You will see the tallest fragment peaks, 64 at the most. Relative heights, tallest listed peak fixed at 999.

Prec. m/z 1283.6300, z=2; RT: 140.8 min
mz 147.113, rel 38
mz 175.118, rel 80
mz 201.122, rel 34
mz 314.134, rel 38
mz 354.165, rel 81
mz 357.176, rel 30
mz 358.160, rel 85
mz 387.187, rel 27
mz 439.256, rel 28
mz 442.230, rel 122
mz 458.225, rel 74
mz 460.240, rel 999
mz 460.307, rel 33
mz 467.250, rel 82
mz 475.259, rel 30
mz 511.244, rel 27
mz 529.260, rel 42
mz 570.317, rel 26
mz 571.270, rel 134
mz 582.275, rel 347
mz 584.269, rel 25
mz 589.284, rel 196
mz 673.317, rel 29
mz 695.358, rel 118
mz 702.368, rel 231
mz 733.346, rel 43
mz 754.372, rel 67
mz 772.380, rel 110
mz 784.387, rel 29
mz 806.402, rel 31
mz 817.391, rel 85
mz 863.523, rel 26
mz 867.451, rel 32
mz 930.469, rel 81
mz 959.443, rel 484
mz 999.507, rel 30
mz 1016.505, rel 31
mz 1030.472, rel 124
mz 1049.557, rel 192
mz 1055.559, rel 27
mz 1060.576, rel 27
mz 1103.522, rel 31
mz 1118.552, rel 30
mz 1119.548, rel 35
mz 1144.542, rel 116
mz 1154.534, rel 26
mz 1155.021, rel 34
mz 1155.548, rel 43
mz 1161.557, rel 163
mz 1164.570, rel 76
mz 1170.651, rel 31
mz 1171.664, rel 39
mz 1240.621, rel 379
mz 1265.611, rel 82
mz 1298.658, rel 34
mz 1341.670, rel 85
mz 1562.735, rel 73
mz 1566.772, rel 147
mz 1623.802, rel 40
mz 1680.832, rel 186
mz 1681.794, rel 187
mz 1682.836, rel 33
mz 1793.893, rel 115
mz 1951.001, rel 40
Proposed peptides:
1) DSLAAASGVLGGPQTPLAPEEETQAR selected as M+1 90%
Mods: none
Formula: C108H177N31O41
Calculated monoisotopic mass: 2564.2718 Da
Explained intensity: 34%
Cleavages seen: 15 of 25
Observed mass: 2565.245 Da (M+1 peak)
Order taken from the database: D1-A4, S7-G8, P13-Q14, P16-L17, P19-E20, T23-A25
Ion assignments: 175.118 [y_1], 475.259 [y_4], 733.346 [y_6], 959.443 [y_8], 1030.472 [y_9], 1240.621 [y_11], 1341.670 [y_12], 1566.772 [y_14], 1623.802 [y_15], 1680.832 [y_16], 1793.893 [y_17], 387.187 [b_4], 458.225 [b_5], 529.260 [b_6], 673.317 [b_8], 772.380 [b_9], 999.507 [b_12], 511.244 [b_6-18], 754.372 [b_9-18], 867.451 [b_10-18]

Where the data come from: Species: Homo sapiens. Sample details: run type: fraction series; strain: HEK293; material: cells; dose: 250 µg peptide; fraction: 01. The protein sample was treated with trypsin for digestion. Peptides were fragmented with HCD.